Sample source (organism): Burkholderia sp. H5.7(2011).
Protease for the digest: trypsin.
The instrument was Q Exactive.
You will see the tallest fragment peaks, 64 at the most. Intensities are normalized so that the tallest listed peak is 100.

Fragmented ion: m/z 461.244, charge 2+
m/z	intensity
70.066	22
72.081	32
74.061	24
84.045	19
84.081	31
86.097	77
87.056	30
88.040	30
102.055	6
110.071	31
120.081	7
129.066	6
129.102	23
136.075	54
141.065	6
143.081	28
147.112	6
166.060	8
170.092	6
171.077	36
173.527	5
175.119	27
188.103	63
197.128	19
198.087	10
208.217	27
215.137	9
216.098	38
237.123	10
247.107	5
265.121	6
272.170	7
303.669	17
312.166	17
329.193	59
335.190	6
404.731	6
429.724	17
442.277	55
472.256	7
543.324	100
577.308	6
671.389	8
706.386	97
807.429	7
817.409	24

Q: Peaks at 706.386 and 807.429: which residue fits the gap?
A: That is a gap of 101.043, so it matches threonine (T) (residue mass 101.048).

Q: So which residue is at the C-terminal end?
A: Arginine (R).

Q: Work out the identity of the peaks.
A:
ion	m/z
y1	175.119
y2	272.170
y3	329.193
y4	442.277
y5	543.324
y6	706.386
y7	807.429
b2	216.098
y3-NH3	312.166
b2-H2O	198.087
a1	87.056
a2	188.103
internal TL-H2O	197.128
internal TL	215.137
P immonium	70.066
T immonium	74.061
L/I immonium	86.097
Y immonium	136.075

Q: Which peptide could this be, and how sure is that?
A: NTYTLGPR
Est. probability: 0.99

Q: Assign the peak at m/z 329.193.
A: The m/z 329.193 peak is y3, meaning the last 3 residues (GPR), charge 1+.

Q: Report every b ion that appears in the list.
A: b2.